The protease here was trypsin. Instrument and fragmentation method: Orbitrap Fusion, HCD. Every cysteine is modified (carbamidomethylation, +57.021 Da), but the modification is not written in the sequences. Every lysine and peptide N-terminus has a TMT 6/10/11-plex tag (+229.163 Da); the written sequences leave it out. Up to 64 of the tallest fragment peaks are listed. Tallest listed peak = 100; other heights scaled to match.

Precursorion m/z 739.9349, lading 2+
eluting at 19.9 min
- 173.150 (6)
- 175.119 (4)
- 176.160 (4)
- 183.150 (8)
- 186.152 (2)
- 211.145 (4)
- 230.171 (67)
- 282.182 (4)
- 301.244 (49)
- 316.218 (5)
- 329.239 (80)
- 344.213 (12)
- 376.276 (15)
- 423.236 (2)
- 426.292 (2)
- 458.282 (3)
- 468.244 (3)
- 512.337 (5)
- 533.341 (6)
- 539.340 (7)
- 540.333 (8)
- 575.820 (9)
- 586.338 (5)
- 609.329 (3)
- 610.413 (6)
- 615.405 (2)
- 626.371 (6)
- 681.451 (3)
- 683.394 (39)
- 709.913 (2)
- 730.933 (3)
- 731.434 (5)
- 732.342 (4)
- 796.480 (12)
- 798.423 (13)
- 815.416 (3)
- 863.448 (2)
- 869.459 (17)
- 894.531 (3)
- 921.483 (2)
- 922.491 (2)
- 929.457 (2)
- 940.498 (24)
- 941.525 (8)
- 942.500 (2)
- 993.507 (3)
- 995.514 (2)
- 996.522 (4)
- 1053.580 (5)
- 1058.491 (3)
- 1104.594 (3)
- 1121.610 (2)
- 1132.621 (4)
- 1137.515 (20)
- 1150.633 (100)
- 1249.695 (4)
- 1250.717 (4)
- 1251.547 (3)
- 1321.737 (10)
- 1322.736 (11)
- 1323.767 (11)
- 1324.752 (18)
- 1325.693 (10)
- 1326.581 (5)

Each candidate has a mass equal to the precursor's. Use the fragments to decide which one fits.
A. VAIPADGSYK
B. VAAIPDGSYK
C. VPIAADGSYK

VPIAADGSYK, listed as C. Matched b and y fragment ions: 12 for A, 10 for B and 15 for C.

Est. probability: 0.99
Marked peaks:
m/z 183.150: internal PI-CO
m/z 211.145: internal PI
m/z 230.171: intact tag
m/z 282.182: internal PIA
m/z 301.244: a1
m/z 329.239: b1
m/z 376.276: y1
m/z 426.292: b2
m/z 468.244: internal PIAAD
m/z 539.340: y2
m/z 575.820: y9(2+)
m/z 610.413: b4
m/z 626.371: y3
m/z 681.451: b5
m/z 683.394: y4
m/z 730.933: precursor-H2O(2+)
m/z 731.434: precursor-H2O(2+)+i
m/z 796.480: b6
m/z 798.423: y5
m/z 869.459: y6
m/z 922.491: y7-H2O
m/z 940.498: y7
m/z 1053.580: y8
m/z 1132.621: y9-H2O
m/z 1150.633: y9